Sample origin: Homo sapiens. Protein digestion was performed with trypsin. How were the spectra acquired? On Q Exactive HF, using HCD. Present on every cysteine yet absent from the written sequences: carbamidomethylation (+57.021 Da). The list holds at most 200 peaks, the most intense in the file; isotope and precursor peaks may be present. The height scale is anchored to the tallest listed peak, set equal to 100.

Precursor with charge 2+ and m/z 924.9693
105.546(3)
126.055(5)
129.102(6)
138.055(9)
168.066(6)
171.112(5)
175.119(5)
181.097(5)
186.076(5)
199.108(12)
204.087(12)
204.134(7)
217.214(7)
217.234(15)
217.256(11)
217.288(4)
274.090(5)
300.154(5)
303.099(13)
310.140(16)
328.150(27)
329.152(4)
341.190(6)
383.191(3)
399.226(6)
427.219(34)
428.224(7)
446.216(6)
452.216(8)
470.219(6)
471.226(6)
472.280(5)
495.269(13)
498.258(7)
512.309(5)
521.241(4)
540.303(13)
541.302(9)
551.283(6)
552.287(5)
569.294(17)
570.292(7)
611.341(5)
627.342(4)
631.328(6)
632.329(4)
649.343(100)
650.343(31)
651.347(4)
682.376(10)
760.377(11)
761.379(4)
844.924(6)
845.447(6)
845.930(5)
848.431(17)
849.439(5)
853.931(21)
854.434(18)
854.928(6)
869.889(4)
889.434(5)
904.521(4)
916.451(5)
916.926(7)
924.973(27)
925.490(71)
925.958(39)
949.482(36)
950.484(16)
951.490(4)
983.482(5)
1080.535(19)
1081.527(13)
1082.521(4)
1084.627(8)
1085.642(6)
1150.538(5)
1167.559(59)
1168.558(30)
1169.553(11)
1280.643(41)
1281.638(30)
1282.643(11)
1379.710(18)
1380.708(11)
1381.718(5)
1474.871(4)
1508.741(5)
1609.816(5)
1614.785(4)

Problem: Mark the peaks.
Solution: 129.102 = y(1)-H2O, 171.112 = internal PT-CO, 181.097 = internal PT-H2O, 199.108 = internal PT, 204.134 = y(2), 310.140 = internal PTE-H2O, 328.150 = internal PTE, 329.152 = internal PTE+i, 341.190 = y(3), 427.219 = internal PTEV, 428.224 = internal PTEV+i, 446.216 = internal PGPGH, 452.216 = b(5)-H2O, 470.219 = b(5), 495.269 = y(5), 540.303 = internal PTEVL, 541.302 = a(6), 551.283 = b(6)-H2O, 569.294 = b(6), 570.292 = b(6)+i, 649.343 = y(7), 650.343 = y(7)+i, 651.347 = y(7)+2i, 682.376 = b(7), 760.377 = y(8)-NH3, 761.379 = y(8)-NH3+i, 844.924 = y(17)-H2O²⁺, 848.431 = y(9), 849.439 = y(9)+i, 853.931 = y(17)²⁺, 854.434 = y(17)²⁺+i, 854.928 = y(17)²⁺+2i, 916.451 = parent-NH3²⁺, 924.973 = parent²⁺, 949.482 = y(10), 950.484 = y(10)+i, 951.490 = y(10)+2i, 983.482 = b(10)-H2O, 1080.535 = y(11), 1150.538 = y(12)-NH3, 1167.559 = y(12), 1168.558 = y(12)+i, 1169.553 = y(12)+2i, 1280.643 = y(13), 1281.638 = y(13)+i, 1282.643 = y(13)+2i, 1379.710 = y(14), 1380.708 = y(14)+i, 1381.718 = y(14)+2i, 1508.741 = b(16), 1609.816 = y(16)

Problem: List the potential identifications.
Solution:
  AAPTEVLSMTAQPGPGHGK - 0.99

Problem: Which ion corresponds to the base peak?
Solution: Ion y(7) is the peak at m/z 649.343: the last 7 residues (PGPGHGK), charge 1+.

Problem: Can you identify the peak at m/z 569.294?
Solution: m/z 569.294 = b(6); the first 6 residues (AAPTEV), charge 1+.

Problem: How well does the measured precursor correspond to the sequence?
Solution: Using the theoretical m/z of 924.9673, one obtains an error of +2.2 ppm.